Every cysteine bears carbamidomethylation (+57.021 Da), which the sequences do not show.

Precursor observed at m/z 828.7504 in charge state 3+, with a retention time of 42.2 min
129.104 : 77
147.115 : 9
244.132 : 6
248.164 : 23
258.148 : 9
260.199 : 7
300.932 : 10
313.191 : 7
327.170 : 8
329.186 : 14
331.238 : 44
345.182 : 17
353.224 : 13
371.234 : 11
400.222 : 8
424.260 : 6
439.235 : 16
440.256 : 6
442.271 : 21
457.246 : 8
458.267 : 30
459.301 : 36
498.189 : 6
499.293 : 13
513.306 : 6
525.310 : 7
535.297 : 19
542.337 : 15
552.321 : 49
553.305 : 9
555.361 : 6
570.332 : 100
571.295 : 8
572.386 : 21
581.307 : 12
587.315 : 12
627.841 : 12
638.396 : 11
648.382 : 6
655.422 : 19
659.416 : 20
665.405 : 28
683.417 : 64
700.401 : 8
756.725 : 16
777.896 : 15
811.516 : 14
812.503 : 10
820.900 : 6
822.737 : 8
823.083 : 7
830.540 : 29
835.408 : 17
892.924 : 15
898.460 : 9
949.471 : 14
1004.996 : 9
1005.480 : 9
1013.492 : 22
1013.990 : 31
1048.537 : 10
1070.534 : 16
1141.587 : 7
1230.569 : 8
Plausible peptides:
#1 TDKIEIDN[Deamidated]NADLKDGTYSLETK (very likely)
#2 TDKIEIDNN[Deamidated]ADLKDGTYSLETK (long shot)
Localization is not certain.
Mods: deamidation on N8 | Formula: C105H170N26O43 | Error: +15.2 ppm | Matched intensity: 38% | Bonds covered: 13 of 21
Fragment matches, taking the likeliest candidate:
mz,ion
129.104,y1-H2O
147.115,y1
248.164,y2
327.170,b3-H2O
345.182,b3
353.224,internal KIE-H2O
371.234,internal KIE
440.256,b4-H2O
458.267,b4
571.295,y10^2
587.315,b5
627.841,y11^2
700.401,b6
756.725,y20^3
777.896,y14^2
822.737,precursor-H2O^3
835.408,y15^2
892.924,y16^2
898.460,y8
949.471,y17^2
1005.480,y18-NH3^2
1013.492,y9
1013.990,y18^2
1070.534,y19^2
1141.587,y10
1230.569,b11

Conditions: The protein sample was treated with trypsin for digestion. Measured on Q Exactive HF-X (HCD).